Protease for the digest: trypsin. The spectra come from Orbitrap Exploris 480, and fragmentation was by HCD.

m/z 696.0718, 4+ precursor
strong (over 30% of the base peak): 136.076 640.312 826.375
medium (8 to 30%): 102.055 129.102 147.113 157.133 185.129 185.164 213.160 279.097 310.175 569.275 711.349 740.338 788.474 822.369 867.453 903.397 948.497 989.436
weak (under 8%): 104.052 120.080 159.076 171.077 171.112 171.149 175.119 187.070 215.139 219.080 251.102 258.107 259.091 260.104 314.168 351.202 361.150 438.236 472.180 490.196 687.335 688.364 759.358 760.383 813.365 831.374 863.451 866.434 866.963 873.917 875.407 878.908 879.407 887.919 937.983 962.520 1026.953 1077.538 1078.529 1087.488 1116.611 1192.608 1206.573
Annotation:
m/z 147.113: y1 +K
m/z 310.175: y2 +Y
m/z 438.236: y3 +Q
m/z 569.275: y4 +M
m/z 640.312: y5 +A
m/z 711.349: y6 +A
m/z 826.375: y7 +D
m/z 989.436: y8 +Y
m/z 187.070: b2 +EG
m/z 129.102: y1-H2O
m/z 490.196: b5-H2O
m/z 740.338: b7-H2O
m/z 903.397: b8-H2O
m/z 1087.488: b10-H2O
m/z 831.374: b15-H2O 2+
m/z 887.919: b16-H2O 2+
m/z 1026.953: b18-H2O 2+
m/z 102.055: a1
m/z 159.076: a2
m/z 215.139: int(TI)
m/z 251.102: int(YD-CO)
m/z 258.107: int(DAA)
m/z 259.091: int(EE)
m/z 260.104: int(MQ)
m/z 279.097: int(YD)
m/z 104.052: imm(M)
m/z 136.076: imm(Y)
Likeliest peptide: EGGYTIHYPSKEETSIYDAAMQYK
Confidence in the match: 90%
Error: -2.1 ppm | Share of listed intensity explained: 62% | Observed mass: 2780.258 Da
Probable co-eluting peptide: LAEEC(cam)PNLIGFK, 2+, precursor 695.85. Ions: b2 185.129, b3 314.168, y3 351.202, y8 948.497, y9 1077.538, y10 1206.573